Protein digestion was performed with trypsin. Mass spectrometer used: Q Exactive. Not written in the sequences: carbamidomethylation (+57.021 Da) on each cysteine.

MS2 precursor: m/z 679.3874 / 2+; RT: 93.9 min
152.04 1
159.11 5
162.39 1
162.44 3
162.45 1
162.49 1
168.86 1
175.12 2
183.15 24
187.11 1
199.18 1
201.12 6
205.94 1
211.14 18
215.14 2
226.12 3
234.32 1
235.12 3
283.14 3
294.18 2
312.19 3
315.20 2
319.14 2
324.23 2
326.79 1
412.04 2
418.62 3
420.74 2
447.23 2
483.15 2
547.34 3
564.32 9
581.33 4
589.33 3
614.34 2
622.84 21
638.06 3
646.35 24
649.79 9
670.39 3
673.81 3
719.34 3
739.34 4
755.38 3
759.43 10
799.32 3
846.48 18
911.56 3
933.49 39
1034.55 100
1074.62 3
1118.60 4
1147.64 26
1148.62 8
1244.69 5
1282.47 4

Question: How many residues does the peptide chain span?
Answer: 13 residues long.

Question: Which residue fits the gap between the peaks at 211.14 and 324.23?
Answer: The step is 113.09; leucine or isoleucine (L/I) has residue mass 113.08 and matches it.

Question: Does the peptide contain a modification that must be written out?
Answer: No, none to report.

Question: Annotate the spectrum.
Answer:
- 175.12: y1
- 183.15: a2
- 201.12: int. SL
- 211.14: b2
- 215.14: int. IT
- 294.18: int. PIT-18
- 312.19: int. PIT
- 324.23: b3
- 581.33: b6-18
- 589.33: y5
- 622.84: y12(2+)
- 646.35: y6
- 670.39: precursor-18(2+)
- 759.43: y7
- 846.48: y8
- 933.49: y9
- 1034.55: y10
- 1147.64: y11
- 1244.69: y12

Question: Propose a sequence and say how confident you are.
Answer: LPITSSLGAELTR
Conf.: 99%

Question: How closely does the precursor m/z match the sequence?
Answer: Calc. m/z 679.3879, error -0.8 ppm.

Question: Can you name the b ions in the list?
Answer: b2 and b3.

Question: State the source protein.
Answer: Cyclin-dependent kinase 12 (LOC113119729, A0A6P6RHF7, Carassius auratus), residues 400 to 412; the same sequence is also encoded elsewhere (other genes: 3).